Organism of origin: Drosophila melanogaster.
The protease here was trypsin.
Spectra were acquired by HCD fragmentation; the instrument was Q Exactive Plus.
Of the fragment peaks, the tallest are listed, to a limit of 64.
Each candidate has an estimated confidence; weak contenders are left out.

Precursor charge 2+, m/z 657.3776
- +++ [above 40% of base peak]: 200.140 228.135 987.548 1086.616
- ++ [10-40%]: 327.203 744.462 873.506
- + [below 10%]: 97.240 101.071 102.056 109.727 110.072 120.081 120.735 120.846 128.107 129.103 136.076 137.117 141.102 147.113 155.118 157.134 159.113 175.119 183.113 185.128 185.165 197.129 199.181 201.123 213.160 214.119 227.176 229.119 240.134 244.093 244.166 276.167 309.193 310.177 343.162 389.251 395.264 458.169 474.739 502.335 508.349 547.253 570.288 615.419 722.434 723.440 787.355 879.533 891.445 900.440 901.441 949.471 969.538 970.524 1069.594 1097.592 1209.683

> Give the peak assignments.
175.12 [y1], 276.17 [y2], 389.25 [y3], 502.34 [y4], 615.42 [y5], 744.46 [y6], 873.51 [y7], 987.55 [y8], 1086.62 [y9], 228.14 [b2], 327.20 [b3], 570.29 [b5], 969.54 [y8-H2O], 970.52 [y8-NH3], 1069.59 [y9-NH3], 309.19 [b3-H2O], 310.18 [b3-NH3], 200.14 [a2], 185.17 [IV-CO internal], 199.18 [IL-CO internal], 213.16 [IV internal], 214.12 [VN internal], 227.18 [IL internal], 244.09 [NE internal], 343.16 [VNE internal], 102.06 [imm(E)]

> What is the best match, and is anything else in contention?
NIVNEQ[+0.9840]ILLTR
Assignment confidence: 0.99